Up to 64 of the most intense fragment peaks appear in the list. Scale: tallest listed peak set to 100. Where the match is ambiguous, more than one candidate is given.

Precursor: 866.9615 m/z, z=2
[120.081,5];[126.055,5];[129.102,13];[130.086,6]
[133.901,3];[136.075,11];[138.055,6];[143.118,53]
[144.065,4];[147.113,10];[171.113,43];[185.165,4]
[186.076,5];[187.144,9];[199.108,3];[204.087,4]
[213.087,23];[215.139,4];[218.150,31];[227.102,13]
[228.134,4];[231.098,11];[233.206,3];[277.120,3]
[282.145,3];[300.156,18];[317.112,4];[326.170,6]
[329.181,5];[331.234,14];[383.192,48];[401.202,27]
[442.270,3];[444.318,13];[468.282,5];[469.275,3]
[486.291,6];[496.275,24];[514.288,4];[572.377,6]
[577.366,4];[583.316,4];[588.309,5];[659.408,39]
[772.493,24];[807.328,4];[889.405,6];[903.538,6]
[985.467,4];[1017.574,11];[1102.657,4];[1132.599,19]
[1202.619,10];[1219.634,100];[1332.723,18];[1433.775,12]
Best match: GIETISDNMISQLIAK (high)
Modified residues: none; Elemental formula: C74H129N19O26S; Calculated monoisotopic mass: 1731.9077 Da; Precursor error: +0.4 ppm; Order not shown by the fragments: G1-I2
Matched peaks:
y1 +K: 147.113
y2 +A: 218.150
y3 +I: 331.234
y4 +L: 444.318
y5 +Q: 572.377
y6 +S: 659.408
y7 +I: 772.493
y8 +M: 903.538
y9 +N: 1017.574
y10 +D: 1132.599
y11 +S: 1219.634
y12 +I: 1332.723
y13 +T: 1433.775
b2 +GI: 171.113
b3 +E: 300.156
b4 +T: 401.202
b5 +I: 514.288
y1-H2O: 129.102
y1-NH3: 130.086
y11-NH3: 1202.619
b3-H2O: 282.145
b4-H2O: 383.192
b5-H2O: 496.275
a2: 143.118
a5: 486.291
int(TI-CO): 187.144
int(ET-H2O): 213.087
int(TI): 215.139
int(ET): 231.098
int(ISQ): 329.181

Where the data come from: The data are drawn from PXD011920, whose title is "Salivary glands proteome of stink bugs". Comparative proteomics of salivary glands from two phytophagous stink bugs, the invasive brown marmorated stink bug and the native southern green stink bug, to characterise salivary proteins potentially involved in plant-insect interactions. Salivary glands were dissected from mature females of each species and analysed by LC-MS/MS. Sample conditions: material: salivary glands (mature females); extract: soluble protein, trypsin digest. Proteolysis was carried out with trypsin. Note that the instrument was Q Exactive Plus.